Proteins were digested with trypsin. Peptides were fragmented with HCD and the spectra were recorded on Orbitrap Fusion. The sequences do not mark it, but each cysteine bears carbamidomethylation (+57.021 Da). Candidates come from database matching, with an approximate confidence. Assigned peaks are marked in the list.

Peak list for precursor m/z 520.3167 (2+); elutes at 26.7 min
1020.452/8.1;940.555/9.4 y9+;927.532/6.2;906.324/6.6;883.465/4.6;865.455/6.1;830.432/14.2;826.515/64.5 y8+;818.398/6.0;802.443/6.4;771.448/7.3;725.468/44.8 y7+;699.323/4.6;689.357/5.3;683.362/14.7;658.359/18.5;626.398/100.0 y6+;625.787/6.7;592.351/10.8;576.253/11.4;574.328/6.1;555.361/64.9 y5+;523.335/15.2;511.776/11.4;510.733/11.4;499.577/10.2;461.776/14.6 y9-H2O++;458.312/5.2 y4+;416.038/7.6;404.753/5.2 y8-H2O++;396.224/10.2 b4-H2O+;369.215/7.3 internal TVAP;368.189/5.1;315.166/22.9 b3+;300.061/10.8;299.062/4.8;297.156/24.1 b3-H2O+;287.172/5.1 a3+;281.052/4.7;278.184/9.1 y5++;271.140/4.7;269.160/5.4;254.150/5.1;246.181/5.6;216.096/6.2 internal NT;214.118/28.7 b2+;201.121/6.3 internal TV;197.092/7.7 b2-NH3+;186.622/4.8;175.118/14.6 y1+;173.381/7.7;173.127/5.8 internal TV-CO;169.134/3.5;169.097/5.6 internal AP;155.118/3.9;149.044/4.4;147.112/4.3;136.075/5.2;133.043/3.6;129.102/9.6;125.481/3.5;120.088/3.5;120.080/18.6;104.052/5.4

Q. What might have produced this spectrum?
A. VNTVAPGLIR
Conf.: firm, 99%
Other possibilities: none in contention

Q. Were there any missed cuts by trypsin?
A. No, none.

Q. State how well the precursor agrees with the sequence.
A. The theoretical value, m/z 520.3166, yields a relative error of +0.3 ppm.